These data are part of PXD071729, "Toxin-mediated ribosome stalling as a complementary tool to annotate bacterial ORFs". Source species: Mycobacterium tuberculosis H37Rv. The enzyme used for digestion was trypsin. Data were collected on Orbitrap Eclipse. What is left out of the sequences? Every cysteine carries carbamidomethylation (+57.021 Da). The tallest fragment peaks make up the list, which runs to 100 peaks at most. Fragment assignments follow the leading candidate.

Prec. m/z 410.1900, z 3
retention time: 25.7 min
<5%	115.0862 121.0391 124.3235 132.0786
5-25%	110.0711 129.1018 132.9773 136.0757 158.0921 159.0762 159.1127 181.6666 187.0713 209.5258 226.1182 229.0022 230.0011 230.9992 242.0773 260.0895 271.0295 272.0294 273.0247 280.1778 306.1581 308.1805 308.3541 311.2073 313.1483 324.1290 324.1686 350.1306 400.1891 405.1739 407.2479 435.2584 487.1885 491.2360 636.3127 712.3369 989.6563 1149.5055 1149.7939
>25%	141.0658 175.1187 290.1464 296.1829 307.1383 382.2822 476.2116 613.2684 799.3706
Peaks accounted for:
175.1187,y1
290.1464,y2
405.1739,y3
476.2116,y4
613.2684,y5
307.1383,y5++
712.3369,y6
799.3706,y7
400.1891,y7++
187.0713,b2
158.0921,y1-NH3
159.0762,a2
242.0773,internal DGS-H2O
260.0895,internal DGS
306.1581,internal SVH-H2O
324.1290,internal HAD
324.1686,internal SVH
110.0711,imm H
Candidate sequences:
1) ADGSVSVHADDR: very strong, 99%
Modifications: none
Theoretical neutral mass: 1227.5480 Da
Precursor mass error: +0.1 ppm
Share of listed intensity explained: 47%
Backbone bonds with an ion: 8 of 11
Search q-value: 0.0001
Protein: Endonuclease NucS (nucS, P9WIY5)
Position in protein: 34-45
Organism: Mycobacterium tuberculosis
Measured neutral mass: 1227.548 Da
Residues the ladder does not order: A1-D2, G3-V5